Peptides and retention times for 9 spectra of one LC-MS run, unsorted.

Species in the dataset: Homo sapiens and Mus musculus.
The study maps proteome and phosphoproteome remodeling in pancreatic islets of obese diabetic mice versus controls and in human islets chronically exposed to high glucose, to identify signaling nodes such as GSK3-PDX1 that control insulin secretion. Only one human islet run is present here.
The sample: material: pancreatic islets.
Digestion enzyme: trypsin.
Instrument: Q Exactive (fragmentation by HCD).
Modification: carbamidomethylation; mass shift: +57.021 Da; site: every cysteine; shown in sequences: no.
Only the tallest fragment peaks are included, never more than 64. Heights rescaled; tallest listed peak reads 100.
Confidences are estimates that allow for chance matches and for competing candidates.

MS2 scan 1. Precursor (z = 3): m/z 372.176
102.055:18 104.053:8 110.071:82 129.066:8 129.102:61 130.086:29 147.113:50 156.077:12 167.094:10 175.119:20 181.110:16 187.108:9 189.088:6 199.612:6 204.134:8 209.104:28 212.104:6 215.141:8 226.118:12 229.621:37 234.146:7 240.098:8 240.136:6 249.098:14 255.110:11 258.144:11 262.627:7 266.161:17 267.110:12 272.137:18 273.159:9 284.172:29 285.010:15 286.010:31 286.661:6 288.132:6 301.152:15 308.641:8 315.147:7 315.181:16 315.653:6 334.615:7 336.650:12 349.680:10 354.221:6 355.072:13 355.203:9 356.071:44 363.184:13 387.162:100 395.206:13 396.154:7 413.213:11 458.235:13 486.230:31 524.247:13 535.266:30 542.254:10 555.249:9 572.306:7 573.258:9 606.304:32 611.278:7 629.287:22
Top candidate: DRDVSEEHK
P(correct): 0.99
Interpreted peaks: 147.113 [y_1], 284.172 [y_2], 413.213 [y_3], 542.254 [y_4], 629.287 [y_5], 315.147 [y_5 2+], 272.137 [b_2], 387.162 [b_3], 486.230 [b_4], 573.258 [b_5], 129.102 [y_1-H2O], 130.086 [y_1-NH3], 266.161 [y_2-H2O], 395.206 [y_3-H2O], 524.247 [y_4-H2O], 262.627 [y_4-H2O 2+], 611.278 [y_5-H2O], 255.110 [b_2-NH3], 555.249 [b_5-H2O], 458.235 [a_4], 187.108 [internal VS], 249.098 [internal EH-H2O], 267.110 [internal EH], 396.154 [internal EEH], 102.055 [imm. E], 110.071 [imm. H]
Recorded at 5.2 min

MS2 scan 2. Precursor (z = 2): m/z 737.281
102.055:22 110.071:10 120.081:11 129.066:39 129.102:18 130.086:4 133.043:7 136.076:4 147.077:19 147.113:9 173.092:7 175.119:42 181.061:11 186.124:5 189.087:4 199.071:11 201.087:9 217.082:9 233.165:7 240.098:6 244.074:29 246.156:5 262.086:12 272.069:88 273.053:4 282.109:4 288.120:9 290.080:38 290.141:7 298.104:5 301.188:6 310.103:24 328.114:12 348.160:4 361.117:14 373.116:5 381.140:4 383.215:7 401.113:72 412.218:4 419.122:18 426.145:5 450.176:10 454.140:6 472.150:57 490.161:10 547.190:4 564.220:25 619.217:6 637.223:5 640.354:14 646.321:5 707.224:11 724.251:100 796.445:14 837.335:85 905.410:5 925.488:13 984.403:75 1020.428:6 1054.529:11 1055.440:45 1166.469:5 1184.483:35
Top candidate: ECEAFICNCDR
P(correct): 0.99
Interpreted peaks: 175.119 [y_1], 450.176 [y_3], 564.220 [y_4], 724.251 [y_5], 837.335 [y_6], 984.403 [y_7], 1055.440 [y_8], 1184.483 [y_9], 290.080 [b_2], 419.122 [b_3], 490.161 [b_4], 637.223 [b_5], 547.190 [y_4-NH3], 707.224 [y_5-NH3], 1166.469 [y_9-H2O], 272.069 [b_2-H2O], 401.113 [b_3-H2O], 472.150 [b_4-H2O], 619.217 [b_5-H2O], 102.055 [a_1], 262.086 [a_2], 173.092 [internal EA-CO], 201.087 [internal EA], 361.117 [internal CEA], 120.081 [imm. F], 133.043 [imm. C(cam)]
Probable co-eluting peptide: DSSMEEGVSAVAHR [z=2] - 383.215 [y_3], 640.354 [y_6], 796.445 [y_8], 925.488 [y_9], 1054.529 [y_10]
Recorded at 43.2 min

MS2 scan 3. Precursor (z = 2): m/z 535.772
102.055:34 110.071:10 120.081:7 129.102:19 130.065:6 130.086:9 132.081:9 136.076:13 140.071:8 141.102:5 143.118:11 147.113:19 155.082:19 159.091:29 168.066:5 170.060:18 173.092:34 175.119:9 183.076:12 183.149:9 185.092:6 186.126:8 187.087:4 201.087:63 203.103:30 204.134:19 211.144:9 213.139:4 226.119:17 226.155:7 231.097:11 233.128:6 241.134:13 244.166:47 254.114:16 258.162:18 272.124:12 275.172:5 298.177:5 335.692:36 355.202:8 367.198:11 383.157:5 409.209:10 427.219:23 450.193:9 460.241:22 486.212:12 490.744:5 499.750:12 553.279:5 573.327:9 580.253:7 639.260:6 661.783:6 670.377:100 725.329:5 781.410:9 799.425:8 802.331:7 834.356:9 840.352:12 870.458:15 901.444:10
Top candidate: EAAEPLSEPK
P(correct): 0.99
Interpreted peaks: 147.113 [y_1], 244.166 [y_2], 460.241 [y_4], 573.327 [y_5], 670.377 [y_6], 335.692 [y_6 2+], 799.425 [y_7], 870.458 [y_8], 201.087 [b_2], 272.124 [b_3], 129.102 [y_1-H2O], 130.086 [y_1-NH3], 226.155 [y_2-H2O], 355.202 [y_3-H2O], 781.410 [y_7-H2O], 427.219 [y_8-NH3 2+], 183.076 [b_2-H2O], 254.114 [b_3-H2O], 383.157 [b_4-H2O], 102.055 [a_1], 173.092 [a_2], 183.149 [internal PL-CO], 211.144 [internal PL], 298.177 [internal PLS]
Recorded at 31.8 min

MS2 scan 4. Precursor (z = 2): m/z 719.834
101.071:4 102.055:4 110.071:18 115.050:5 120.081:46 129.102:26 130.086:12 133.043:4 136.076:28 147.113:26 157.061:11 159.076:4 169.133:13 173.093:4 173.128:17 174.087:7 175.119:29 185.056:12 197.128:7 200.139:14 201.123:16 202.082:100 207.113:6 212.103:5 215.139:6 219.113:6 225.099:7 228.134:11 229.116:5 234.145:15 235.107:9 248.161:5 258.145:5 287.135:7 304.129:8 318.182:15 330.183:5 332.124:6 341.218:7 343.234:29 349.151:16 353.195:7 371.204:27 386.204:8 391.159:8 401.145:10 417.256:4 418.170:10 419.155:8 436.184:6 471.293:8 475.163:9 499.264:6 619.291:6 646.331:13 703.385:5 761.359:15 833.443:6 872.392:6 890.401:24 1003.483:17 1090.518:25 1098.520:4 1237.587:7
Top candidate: SNFSLEDFQHSK
P(correct): 0.99
Interpreted peaks: 147.113 [y_1], 234.145 [y_2], 371.204 [y_3], 499.264 [y_4], 646.331 [y_5], 761.359 [y_6], 890.401 [y_7], 1003.483 [y_8], 1090.518 [y_9], 1237.587 [y_10], 619.291 [y_10 2+], 202.082 [b_2], 349.151 [b_3], 436.184 [b_4], 129.102 [y_1-H2O], 130.086 [y_1-NH3], 353.195 [y_3-H2O], 872.392 [y_7-H2O], 185.056 [b_2-NH3], 332.124 [b_3-NH3], 418.170 [b_4-H2O], 419.155 [b_4-NH3], 174.087 [a_2], 173.128 [internal SL-CO], 201.123 [internal SL], 207.113 [internal FS-CO], 225.099 [internal HS], 235.107 [internal FS], 391.159 [internal DFQ], 101.071 [imm. Q], 102.055 [imm. E], 110.071 [imm. H], 120.081 [imm. F]
Recorded at 61.4 min

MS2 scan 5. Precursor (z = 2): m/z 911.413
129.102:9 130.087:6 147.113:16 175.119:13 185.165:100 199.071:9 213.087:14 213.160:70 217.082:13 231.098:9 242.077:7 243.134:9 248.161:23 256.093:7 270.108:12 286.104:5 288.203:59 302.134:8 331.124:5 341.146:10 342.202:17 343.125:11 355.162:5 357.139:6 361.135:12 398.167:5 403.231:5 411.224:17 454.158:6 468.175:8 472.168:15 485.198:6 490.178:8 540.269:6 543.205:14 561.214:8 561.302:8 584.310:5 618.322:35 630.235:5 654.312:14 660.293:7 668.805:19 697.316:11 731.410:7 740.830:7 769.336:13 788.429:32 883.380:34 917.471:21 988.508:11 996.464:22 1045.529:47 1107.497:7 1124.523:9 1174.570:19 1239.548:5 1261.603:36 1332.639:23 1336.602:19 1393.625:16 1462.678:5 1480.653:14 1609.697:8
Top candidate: GSDTEASEGAEGLGGTDLR
P(correct): 0.99
Interpreted peaks: 175.119 [y_1], 288.203 [y_2], 403.231 [y_3], 561.302 [y_5], 618.322 [y_6], 731.410 [y_7], 788.429 [y_8], 917.471 [y_9], 988.508 [y_10], 1045.529 [y_11], 1174.570 [y_12], 1261.603 [y_13], 1332.639 [y_14], 361.135 [b_4], 490.178 [b_5], 561.214 [b_6], 242.077 [b_3-H2O], 343.125 [b_4-H2O], 472.168 [b_5-H2O], 543.205 [b_6-H2O], 630.235 [b_7-H2O], 302.134 [internal TEA], 331.124 [internal GGTD]
Probable co-eluting peptide: VIESGPDQLNDNEYTK [z=2] - 147.113 [y_1], 213.160 [b_2], 248.161 [y_2], 342.202 [b_3], 411.224 [y_3], 540.269 [y_4], 654.312 [y_5], 769.336 [y_6], 883.380 [y_7], 996.464 [y_8], 1124.523 [y_9], 1239.548 [y_10], 1336.602 [y_11], 1393.625 [y_12], 1480.653 [y_13], 1609.697 [y_14]
Recorded at 48.1 min

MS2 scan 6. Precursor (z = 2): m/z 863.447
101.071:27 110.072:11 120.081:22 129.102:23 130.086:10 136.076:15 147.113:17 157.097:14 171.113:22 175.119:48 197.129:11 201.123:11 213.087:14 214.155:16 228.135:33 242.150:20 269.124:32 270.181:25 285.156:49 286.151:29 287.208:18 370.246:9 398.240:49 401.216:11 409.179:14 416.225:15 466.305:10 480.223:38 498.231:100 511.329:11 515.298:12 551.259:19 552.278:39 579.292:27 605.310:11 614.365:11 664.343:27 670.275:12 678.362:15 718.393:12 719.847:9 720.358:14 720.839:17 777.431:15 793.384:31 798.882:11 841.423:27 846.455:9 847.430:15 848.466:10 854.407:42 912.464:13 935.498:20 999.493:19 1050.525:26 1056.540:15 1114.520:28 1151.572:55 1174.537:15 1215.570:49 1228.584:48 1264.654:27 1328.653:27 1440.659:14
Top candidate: IGVQLTDSAYVVASM[+15.9949]R
P(correct): 0.99
Interpreted peaks: 175.119 [y_1], 480.223 [y_4], 579.292 [y_5], 678.362 [y_6], 841.423 [y_7], 912.464 [y_8], 999.493 [y_9], 1114.520 [y_10], 1215.570 [y_11], 1328.653 [y_12], 171.113 [b_2], 270.181 [b_3], 398.240 [b_4], 511.329 [b_5], 416.225 [y_4-CH4SO], 614.365 [y_6-CH4SO], 777.431 [y_7-CH4SO], 848.466 [y_8-CH4SO], 935.498 [y_9-CH4SO], 1050.525 [y_10-CH4SO], 1151.572 [y_11-CH4SO], 1264.654 [y_12-CH4SO], 719.847 [y_13-H2O 2+], 370.246 [a_4], 285.156 [internal GVQ], 101.071 [imm. Q], 136.076 [imm. Y]
Recorded at 82.1 min

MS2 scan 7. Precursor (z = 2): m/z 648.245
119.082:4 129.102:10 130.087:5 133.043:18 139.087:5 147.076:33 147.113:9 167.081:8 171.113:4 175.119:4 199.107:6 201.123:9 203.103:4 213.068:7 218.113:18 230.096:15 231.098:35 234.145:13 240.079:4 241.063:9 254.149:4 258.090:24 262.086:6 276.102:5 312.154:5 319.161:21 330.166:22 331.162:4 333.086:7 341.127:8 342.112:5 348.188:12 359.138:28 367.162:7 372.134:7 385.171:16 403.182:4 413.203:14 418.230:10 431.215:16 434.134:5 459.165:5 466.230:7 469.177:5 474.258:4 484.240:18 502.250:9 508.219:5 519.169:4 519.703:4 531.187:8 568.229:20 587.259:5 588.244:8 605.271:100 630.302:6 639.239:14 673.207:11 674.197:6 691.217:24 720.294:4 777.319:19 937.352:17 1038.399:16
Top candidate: CPTCGDPCNSK
P(correct): 0.99
Interpreted peaks: 147.113 [y_1], 234.145 [y_2], 348.188 [y_3], 508.219 [y_4], 605.271 [y_5], 720.294 [y_6], 777.319 [y_7], 937.352 [y_8], 469.177 [y_8 2+], 1038.399 [y_9], 519.703 [y_9 2+], 568.229 [y_10 2+], 258.090 [b_2], 359.138 [b_3], 519.169 [b_4], 691.217 [b_6], 129.102 [y_1-H2O], 130.087 [y_1-NH3], 331.162 [y_3-NH3], 587.259 [y_5-H2O], 588.244 [y_5-NH3], 240.079 [b_2-H2O], 341.127 [b_3-H2O], 673.207 [b_6-H2O], 133.043 [a_1], 230.096 [a_2], 639.239 [p-H2O 2+], 171.113 [internal PT-CO], 199.107 [internal PT], 262.086 [internal TC], 333.086 [internal CGD], 372.134 [internal PCN], 434.134 [internal TCGD], 459.165 [internal PCNS], 531.187 [internal PTCGD]
Recorded at 14.1 min

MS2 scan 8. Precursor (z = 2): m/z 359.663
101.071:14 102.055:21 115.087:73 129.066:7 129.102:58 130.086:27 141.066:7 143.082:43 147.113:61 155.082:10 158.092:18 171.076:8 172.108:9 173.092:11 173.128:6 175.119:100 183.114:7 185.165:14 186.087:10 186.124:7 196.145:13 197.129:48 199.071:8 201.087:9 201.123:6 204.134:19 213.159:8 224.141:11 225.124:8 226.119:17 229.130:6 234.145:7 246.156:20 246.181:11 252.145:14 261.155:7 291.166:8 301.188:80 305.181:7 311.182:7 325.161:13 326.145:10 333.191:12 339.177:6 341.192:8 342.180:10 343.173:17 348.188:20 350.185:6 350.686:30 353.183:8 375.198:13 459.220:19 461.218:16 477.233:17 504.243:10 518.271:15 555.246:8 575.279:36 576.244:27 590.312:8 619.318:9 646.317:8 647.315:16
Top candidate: AADCPGK
P(correct): 0.98
Interpreted peaks: 147.113 [y_1], 204.134 [y_2], 301.188 [y_3], 461.218 [y_4], 576.244 [y_5], 143.082 [b_2], 129.102 [y_1-H2O], 130.086 [y_1-NH3], 186.124 [y_2-H2O], 115.087 [a_2]
Recorded at 4.0 min

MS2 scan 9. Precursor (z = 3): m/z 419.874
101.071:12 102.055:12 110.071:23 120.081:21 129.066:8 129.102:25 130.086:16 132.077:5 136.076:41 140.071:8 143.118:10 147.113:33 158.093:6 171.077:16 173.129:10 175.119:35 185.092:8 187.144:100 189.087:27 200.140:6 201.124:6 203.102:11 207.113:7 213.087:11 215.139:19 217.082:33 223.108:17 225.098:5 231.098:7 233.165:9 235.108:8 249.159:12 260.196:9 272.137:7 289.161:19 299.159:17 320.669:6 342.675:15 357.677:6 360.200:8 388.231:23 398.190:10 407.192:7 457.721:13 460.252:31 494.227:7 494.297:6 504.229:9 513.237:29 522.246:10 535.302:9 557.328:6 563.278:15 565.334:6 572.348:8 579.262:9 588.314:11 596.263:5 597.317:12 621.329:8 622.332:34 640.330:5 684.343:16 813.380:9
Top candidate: TLETESHGLDR
P(correct): 0.99
Interpreted peaks: 175.119 [y_1], 460.252 [y_4], 299.159 [y_5 2+], 684.343 [y_6], 342.675 [y_6 2+], 813.380 [y_7], 407.192 [y_7 2+], 457.721 [y_8 2+], 522.246 [y_9 2+], 215.139 [b_2], 158.093 [y_1-NH3], 272.137 [y_2-H2O], 398.190 [y_7-H2O 2+], 513.237 [y_9-H2O 2+], 187.144 [a_2], 102.055 [imm. E], 110.071 [imm. H]
Probable co-eluting peptide: TDSFVGGR [z=2] - 217.082 [b_2], 289.161 [y_3], 388.231 [y_4], 535.302 [y_5], 622.332 [y_6]
Recorded at 26.8 min